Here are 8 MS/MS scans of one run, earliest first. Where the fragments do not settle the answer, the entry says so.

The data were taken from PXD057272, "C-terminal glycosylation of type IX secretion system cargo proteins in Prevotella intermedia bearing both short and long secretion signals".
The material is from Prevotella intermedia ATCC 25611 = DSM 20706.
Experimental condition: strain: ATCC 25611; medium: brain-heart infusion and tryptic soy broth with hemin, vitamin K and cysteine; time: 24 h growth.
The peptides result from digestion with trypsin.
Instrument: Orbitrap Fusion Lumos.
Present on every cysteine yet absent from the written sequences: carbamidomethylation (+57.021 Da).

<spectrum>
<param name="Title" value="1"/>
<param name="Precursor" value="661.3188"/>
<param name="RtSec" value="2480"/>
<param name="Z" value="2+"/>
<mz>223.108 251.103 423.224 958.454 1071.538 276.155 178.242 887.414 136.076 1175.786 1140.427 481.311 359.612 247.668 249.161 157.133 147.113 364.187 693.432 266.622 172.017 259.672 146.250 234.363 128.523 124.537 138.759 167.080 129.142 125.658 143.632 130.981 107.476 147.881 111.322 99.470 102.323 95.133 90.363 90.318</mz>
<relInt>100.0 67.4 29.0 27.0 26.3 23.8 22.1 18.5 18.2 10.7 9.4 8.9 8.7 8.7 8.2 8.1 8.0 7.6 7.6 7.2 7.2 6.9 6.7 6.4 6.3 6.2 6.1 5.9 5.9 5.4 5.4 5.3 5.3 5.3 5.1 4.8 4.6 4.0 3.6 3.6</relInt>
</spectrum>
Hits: no peptide assigned

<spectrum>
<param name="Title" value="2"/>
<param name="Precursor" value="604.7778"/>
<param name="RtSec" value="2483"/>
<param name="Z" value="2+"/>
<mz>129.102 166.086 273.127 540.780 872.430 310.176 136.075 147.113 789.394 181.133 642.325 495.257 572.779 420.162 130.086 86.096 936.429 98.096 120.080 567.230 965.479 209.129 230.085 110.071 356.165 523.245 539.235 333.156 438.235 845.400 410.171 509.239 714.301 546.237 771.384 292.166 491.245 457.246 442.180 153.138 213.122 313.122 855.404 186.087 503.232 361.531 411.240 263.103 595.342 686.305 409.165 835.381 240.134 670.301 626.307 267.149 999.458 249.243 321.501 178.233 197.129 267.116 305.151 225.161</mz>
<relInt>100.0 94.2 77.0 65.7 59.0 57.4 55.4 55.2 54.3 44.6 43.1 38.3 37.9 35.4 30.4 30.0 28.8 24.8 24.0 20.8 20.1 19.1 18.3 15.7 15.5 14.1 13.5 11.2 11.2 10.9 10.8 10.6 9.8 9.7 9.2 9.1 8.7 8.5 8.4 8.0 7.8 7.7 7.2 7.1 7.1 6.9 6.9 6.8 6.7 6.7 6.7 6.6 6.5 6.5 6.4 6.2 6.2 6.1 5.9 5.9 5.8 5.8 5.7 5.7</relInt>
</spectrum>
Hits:
* (ac)-VMM(ox)FFGQYK - 90%
Bond coverage: 7 of 8 | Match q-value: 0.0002
What each peak is:
y(1) 147.113
y(2) 310.176
y(3) 438.235
y(4) 495.257
y(5) 642.325
y(6) 789.394
y(7) 936.429
b(2) 273.127
b(3) 420.162
b(4) 567.230
b(5) 714.301
y(1)-H2O 129.102
y(1)-NH3 130.086
y(2)-H2O 292.166
y(7)-CH4SO 872.430
b(3)-CH4SO 356.165
b(4)-CH4SO 503.232
b(7)-CH4SO 835.381
a(4) 539.235
a(5) 686.305
p-CH4SO++ 572.779
int FGQ 333.156
int M(ox)FF 442.180
Imm-F 120.080
Imm-Y 136.075

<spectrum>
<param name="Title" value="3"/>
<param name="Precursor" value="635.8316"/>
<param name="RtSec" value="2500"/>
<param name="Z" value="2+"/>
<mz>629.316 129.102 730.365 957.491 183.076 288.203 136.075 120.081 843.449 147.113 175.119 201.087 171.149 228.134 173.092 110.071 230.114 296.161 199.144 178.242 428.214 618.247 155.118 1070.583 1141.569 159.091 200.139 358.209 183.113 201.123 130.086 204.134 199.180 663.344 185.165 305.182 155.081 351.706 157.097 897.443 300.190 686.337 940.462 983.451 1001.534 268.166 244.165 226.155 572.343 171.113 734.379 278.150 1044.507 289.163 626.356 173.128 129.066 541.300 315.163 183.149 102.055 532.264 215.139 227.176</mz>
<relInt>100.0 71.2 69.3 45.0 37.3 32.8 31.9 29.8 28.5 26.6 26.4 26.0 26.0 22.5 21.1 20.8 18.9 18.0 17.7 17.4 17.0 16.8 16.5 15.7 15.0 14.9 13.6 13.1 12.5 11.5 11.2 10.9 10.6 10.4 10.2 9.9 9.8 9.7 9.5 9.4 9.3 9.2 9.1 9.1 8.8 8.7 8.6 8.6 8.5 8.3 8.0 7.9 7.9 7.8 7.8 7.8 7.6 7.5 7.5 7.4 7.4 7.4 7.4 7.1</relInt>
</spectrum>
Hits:
* (ac)-ASLNITPGWNR - 85%
Bond coverage: 8 of 10 | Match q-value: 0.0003
What each peak is:
y(1) 175.119
y(2) 289.163
y(4) 532.264
y(5) 629.316
y(5)++ 315.163
y(6) 730.365
y(7) 843.449
y(8) 957.491
y(9) 1070.583
b(2) 201.087
b(4) 428.214
b(5) 541.300
y(8)-NH3 940.462
b(2)-H2O 183.076
b(3)-H2O 296.161
a(2) 173.092
int PG 155.081
int SL-CO 173.128
int SL-H2O 183.113
int LN-CO 200.139
int SL 201.123
int IT 215.139
int LN 228.134
Imm-W 159.091

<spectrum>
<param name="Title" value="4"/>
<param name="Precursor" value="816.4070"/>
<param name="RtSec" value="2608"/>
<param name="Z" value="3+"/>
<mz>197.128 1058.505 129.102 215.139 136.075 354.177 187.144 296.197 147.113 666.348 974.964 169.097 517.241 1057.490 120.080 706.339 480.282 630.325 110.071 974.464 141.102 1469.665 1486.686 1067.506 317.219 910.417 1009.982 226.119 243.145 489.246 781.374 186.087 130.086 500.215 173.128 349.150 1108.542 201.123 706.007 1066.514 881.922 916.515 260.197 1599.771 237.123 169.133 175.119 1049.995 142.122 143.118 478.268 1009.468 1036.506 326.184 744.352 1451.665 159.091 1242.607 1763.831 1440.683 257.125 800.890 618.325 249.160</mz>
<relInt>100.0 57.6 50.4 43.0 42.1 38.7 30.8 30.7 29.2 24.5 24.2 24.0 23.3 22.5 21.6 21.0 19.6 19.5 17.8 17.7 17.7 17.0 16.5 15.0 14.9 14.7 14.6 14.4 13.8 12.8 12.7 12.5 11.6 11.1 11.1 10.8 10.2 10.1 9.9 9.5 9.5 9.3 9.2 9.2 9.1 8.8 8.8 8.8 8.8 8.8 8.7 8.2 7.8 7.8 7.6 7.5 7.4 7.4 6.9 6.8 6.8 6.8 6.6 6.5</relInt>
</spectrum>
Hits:
* ITVPAGQYIM(ox)YGKVEDGEYGIK - 40%
What each peak is:
y(1) 147.113
y(2) 260.197
y(3) 317.219
y(4) 480.282
y(6) 666.348
y(7) 781.374
y(8) 910.417
y(19)++ 1067.506
b(2) 215.139
y(1)-H2O 129.102
y(1)-NH3 130.086
y(13)-H2O 1486.686
y(14)-H2O 1599.771
y(14)-NH3++ 800.890
y(15)-NH3 1763.831
y(15)-H2O++ 881.922
y(17)-H2O++ 974.464
y(18)-H2O++ 1009.982
y(19)-H2O++ 1058.505
y(20)-NH3++ 1108.542
b(2)-H2O 197.128
b(3)-H2O 296.197
b(19)-NH3++ 1057.490
a(2) 187.144
int PA-CO 141.102
int PA 169.097
int TV-CO 173.128
int GQ 186.087
int TV 201.123
int PAG 226.119
int AGQ 257.125
int GQY 349.150
int PAGQ 354.177
int PAGQY 517.241
int PAGQYI 630.325
Imm-Y 136.075
y(17)-H2O++ iso1 974.964

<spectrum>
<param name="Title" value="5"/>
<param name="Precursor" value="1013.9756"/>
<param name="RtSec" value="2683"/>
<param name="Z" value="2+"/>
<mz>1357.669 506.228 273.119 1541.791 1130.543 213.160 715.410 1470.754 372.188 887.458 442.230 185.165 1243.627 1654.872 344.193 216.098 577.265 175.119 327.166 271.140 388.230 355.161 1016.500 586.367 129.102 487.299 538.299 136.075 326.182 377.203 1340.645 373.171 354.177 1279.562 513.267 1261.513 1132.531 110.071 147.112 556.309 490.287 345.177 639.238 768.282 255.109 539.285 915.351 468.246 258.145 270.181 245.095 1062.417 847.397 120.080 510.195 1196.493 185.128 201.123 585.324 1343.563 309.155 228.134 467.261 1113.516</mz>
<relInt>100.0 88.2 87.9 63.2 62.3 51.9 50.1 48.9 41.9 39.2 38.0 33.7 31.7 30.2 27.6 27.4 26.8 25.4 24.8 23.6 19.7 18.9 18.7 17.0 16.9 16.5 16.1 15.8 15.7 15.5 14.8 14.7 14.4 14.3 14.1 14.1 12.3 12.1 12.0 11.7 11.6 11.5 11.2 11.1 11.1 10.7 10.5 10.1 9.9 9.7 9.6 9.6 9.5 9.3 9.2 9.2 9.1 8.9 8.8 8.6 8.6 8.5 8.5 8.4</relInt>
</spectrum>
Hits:
* IVVTDGVFSM(ox)DGNVAPM(ox)DK - 40%
What each peak is:
y(1) 147.112
y(4) 506.228
y(5) 577.265
y(8) 847.397
y(11) 1196.493
y(12) 1343.563
b(2) 213.160
b(6) 585.324
y(1)-H2O 129.102
y(3)-CH4SO 345.177
y(4)-CH4SO 442.230
y(5)-CH4SO 513.267
y(12)-CH4SO 1279.562
a(2) 185.165
Imm-F 120.080

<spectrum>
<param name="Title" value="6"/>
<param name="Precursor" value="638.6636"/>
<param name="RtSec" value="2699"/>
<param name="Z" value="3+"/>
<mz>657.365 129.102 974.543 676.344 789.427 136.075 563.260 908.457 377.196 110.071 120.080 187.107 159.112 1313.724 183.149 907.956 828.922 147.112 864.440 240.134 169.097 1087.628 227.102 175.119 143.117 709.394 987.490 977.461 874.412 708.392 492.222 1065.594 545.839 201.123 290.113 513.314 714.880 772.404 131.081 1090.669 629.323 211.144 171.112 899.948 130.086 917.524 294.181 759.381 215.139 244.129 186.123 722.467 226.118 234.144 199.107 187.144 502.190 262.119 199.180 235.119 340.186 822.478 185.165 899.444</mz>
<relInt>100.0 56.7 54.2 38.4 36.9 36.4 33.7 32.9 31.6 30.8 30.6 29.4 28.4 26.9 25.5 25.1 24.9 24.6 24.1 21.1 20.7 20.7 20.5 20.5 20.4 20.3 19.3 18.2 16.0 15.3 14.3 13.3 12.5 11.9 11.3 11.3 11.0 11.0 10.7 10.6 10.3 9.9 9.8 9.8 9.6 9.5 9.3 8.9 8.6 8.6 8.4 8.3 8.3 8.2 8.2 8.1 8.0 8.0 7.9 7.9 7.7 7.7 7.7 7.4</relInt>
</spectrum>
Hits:
* VSANNDPEIGKLLADAMR - 99%
Bond coverage: 14 of 17 | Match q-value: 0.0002 | Cleavage: one end was not made by the enzyme
What each peak is:
y(1) 175.119
y(3) 377.196
y(4) 492.222
y(5) 563.260
y(6) 676.344
y(7) 789.427
y(8) 917.524
y(9) 974.543
y(10) 1087.628
y(12) 1313.724
y(12)++ 657.365
y(13)++ 714.880
y(15)++ 828.922
y(16)++ 864.440
y(17)++ 907.956
b(2) 187.107
y(7)-NH3 772.404
y(17)-NH3++ 899.444
b(2)-H2O 169.097
b(3)-H2O 240.134
a(2) 159.112
int IG-CO 143.117
int IG 171.112
int GK 186.123
int PE-CO 199.107
int PE 227.102
int PEI 340.186
y(17)-NH3++ iso1 899.948
y(17)++ iso1 908.457

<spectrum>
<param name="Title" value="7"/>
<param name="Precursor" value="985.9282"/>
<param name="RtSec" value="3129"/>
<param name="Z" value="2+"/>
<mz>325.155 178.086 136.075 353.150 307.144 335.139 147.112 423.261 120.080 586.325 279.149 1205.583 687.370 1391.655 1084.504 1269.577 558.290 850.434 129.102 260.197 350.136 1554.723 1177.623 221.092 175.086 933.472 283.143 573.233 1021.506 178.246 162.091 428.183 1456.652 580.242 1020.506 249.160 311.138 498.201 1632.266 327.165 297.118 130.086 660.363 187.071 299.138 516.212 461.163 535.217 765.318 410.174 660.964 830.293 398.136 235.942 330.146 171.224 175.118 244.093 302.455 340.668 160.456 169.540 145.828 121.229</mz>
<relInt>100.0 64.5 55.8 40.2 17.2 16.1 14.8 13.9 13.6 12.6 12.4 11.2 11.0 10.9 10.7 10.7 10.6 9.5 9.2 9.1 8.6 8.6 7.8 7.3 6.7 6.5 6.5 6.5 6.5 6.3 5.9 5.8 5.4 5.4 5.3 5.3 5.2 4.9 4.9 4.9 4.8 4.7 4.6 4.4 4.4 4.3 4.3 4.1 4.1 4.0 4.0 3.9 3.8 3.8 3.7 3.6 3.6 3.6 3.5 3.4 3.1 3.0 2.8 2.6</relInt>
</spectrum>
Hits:
* (ac)-YFYGEGQSM(ox)YTYYLK - 85%
Bond coverage: 11 of 14 | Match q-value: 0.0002
What each peak is:
y(1) 147.112
y(2) 260.197
y(3) 423.261
y(4) 586.325
y(5) 687.370
y(6) 850.434
y(8) 1084.504
y(10) 1269.577
b(2) 353.150
b(3) 516.212
b(4) 573.233
y(1)-H2O 129.102
y(1)-NH3 130.086
y(7)-CH4SO 933.472
y(8)-CH4SO 1020.506
y(10)-CH4SO 1205.583
y(12)-CH4SO 1391.655
b(2)-H2O 335.139
b(3)-H2O 498.201
a(1) 178.086
a(2) 325.155
int GE 187.071
int YG 221.092
int GEG 244.093
int FY-CO 283.143
int FY 311.138
int YGE 350.136
int SM(ox)Y 398.136
int YTY-H2O 410.174
int YTY 428.183
Imm-F 120.080
Imm-Y 136.075
y(8)-CH4SO iso1 1021.506

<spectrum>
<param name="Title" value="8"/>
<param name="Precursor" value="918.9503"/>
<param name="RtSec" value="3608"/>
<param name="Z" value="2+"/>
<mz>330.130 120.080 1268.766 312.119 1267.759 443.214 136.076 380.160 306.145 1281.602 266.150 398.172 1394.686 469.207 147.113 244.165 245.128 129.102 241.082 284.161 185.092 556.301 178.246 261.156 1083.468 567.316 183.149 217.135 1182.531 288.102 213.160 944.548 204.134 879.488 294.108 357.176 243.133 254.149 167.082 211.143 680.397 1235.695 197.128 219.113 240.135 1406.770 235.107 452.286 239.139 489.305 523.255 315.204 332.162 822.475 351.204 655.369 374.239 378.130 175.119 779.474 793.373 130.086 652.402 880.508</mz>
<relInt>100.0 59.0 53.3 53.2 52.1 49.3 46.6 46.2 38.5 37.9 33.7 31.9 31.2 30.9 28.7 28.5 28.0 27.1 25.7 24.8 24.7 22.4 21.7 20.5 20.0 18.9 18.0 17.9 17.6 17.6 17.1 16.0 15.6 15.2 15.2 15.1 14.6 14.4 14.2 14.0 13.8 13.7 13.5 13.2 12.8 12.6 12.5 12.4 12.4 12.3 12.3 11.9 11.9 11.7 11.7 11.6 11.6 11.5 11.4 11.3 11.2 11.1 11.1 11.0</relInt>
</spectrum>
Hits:
* (ac)-ESAIIVVEDFDFDAPK - 90%
Bond coverage: 8 of 15 | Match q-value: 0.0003 | Taxon: Prevotella intermedia
What each peak is:
y(1) 147.113
y(2) 244.165
y(3) 315.204
y(9) 1083.468
y(10) 1182.531
y(11) 1281.602
y(12) 1394.686
b(3) 330.130
b(4) 443.214
b(5) 556.301
b(6) 655.369
y(1)-H2O 129.102
y(1)-NH3 130.086
y(8)-NH3++ 469.207
b(2)-H2O 241.082
b(3)-H2O 312.119
int DFD 378.130
Imm-F 120.080